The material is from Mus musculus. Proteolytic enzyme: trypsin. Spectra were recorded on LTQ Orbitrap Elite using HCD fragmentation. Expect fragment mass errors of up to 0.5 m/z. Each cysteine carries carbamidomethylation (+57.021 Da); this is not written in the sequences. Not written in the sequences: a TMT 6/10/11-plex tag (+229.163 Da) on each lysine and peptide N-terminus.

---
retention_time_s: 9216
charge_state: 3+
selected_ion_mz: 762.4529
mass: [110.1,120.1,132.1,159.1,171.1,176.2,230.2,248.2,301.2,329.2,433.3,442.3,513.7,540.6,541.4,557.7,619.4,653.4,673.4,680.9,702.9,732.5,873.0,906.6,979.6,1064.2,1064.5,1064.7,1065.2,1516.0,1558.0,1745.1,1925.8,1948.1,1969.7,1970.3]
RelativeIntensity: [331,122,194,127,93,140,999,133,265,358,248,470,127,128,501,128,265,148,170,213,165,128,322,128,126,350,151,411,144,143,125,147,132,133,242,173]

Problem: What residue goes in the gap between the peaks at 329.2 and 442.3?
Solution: With a residue mass of 113.1, leucine or isoleucine (L/I) matches the gap of 113.1.

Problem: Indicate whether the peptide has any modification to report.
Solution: No modifications to list.

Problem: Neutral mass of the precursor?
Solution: 2284.337 Da, found by subtracting 1.00728 from the m/z and multiplying the difference by 3.

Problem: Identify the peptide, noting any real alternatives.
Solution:
1. VLVPATDRNALSSLWGK: 0.99

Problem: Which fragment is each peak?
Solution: 541.4 = b3 or b8 2+; 442.3 = b2; 329.2 = b1; 873.0 = y14 2+; 301.2 = a1; 619.4 = y3; 433.3 = y2; 680.9 = y10 2+; 653.4 = y16 3+; 1745.1 = y14; 906.6 = y6; 732.5 = y4; 159.1 = immonium W

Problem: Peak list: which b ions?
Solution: b1 and b2.

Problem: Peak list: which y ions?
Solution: y2, y3, y4, y6, y10, y14 and y16.

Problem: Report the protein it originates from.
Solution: Eukaryotic translation initiation factor 3 subunit E (Eif3e, P60229), residues 156 to 172.